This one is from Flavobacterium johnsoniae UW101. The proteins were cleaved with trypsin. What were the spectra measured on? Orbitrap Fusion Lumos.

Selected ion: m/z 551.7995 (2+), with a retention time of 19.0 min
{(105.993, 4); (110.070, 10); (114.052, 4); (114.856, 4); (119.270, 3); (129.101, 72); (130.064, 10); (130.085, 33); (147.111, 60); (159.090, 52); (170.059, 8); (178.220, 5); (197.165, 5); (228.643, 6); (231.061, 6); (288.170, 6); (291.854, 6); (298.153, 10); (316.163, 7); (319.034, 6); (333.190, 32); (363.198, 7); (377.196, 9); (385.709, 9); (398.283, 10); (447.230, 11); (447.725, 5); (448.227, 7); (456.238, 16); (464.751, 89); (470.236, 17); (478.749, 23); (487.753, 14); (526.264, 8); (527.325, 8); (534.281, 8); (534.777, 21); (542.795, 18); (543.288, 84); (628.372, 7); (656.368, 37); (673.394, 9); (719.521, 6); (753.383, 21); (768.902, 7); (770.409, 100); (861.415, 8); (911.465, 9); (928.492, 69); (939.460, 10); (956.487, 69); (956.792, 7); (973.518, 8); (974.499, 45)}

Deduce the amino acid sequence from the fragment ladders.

Since the precursor at m/z 551.7995 has charge 2+, its neutral mass is 1101.584 Da.

y series, C-terminal residue first, counted from water plus a proton (19.018):
y1 147.111: +128.093 = K
y2 333.190: +186.079 = W
y3 447.230: +114.040 = N
y 861.415: +414.185 = a stretch that the mass alone does not identify
y 974.499: +113.084 = L/I
The last y ion falls 128.09 short of MH+, which corresponds to K

b-ion ladder, read starting at the N-terminus, from a single proton (1.007):
b 398.283: +397.276 = a stretch that the mass alone does not identify
b 527.325: +129.042 = E
b 656.368: +129.043 = E
b 770.409: +114.041 = N
b 956.487: +186.078 = W
Difference between MH+ less water and the last b ion: 128.09 = K

Joining the ladders at b 398.283 and y 861.415: 156.10 = R

The peptide assignment is KLREENWK, for which the calculated mass is 1101.593 Da. The mass differences alone cannot distinguish L from I.

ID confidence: firm
Peak identities:
- 770.41: b6
- 543.29: parent-NH3 2+
- 129.10: y1-H2O
- 956.49: b7
- 928.49: a7
- 147.11: y1
- 159.09: Imm-W
- 974.50: y7
- 656.37: b5
- 130.09: y1-NH3
- 333.19: y2
- 478.75: b7 2+
- 753.38: b6-NH3
- 542.80: parent-H2O 2+
- 470.24: b7-NH3 2+
- 487.75: y7 2+
- 447.23: y3
- 398.28: b3
- 939.46: b7-NH3
- 377.20: b6-NH3 2+
- 385.71: b6 2+
- 861.42: y6
- 527.33: b4
- 628.37: a5
- 316.16: y2-NH3